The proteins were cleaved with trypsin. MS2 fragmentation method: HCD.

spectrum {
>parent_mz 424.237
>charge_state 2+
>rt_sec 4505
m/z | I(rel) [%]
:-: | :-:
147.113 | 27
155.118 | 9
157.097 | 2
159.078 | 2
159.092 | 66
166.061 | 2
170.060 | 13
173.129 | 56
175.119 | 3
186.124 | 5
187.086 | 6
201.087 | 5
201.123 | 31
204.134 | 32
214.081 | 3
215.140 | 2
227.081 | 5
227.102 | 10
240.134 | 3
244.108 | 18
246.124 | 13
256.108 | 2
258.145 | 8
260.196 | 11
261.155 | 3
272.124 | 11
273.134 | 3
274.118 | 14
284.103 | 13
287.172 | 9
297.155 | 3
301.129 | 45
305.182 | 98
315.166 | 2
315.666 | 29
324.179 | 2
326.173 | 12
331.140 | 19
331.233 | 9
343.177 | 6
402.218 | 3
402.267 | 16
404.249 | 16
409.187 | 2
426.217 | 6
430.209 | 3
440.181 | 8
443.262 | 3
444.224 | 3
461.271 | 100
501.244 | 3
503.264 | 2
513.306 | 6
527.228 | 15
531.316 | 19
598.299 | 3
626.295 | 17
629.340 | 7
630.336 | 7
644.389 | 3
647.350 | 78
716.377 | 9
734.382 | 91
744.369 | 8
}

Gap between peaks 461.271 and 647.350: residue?
A gap of 186.079 fits tryptophan (W), residue mass 186.079.

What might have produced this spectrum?
LSWGVTGK (99%)

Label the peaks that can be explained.
mz,ion
147.113,y1 +K
204.134,y2 +G
305.182,y3 +T
404.249,y4 +V
461.271,y5 +G
647.350,y6 +W
324.179,y6++
734.382,y7 +S
201.123,b2 +LS
444.224,b4 +WG
186.124,y2-H2O
287.172,y3-H2O
443.262,y5-H2O
629.340,y6-H2O
315.666,y6-NH3++
716.377,y7-H2O
426.217,b4-H2O
173.129,a2
157.097,GV internal
159.078,TG internal
240.134,GVT-H2O internal
244.108,WG internal
246.124,SW-CO internal
256.108,SW-H2O internal
258.145,GVT internal
274.118,SW internal
315.166,GVTG internal
331.140,SWG internal
343.177,WGV internal
430.209,SWGV internal
159.092,Imm-W

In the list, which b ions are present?
b2 and b4.

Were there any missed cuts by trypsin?
The peptide contains none.

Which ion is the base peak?
The ion y5 accounts for m/z 461.271: the last 5 residues (GVTGK), charge 1+.

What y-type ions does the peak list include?
y1, y2, y3, y4, y5, y6 and y7.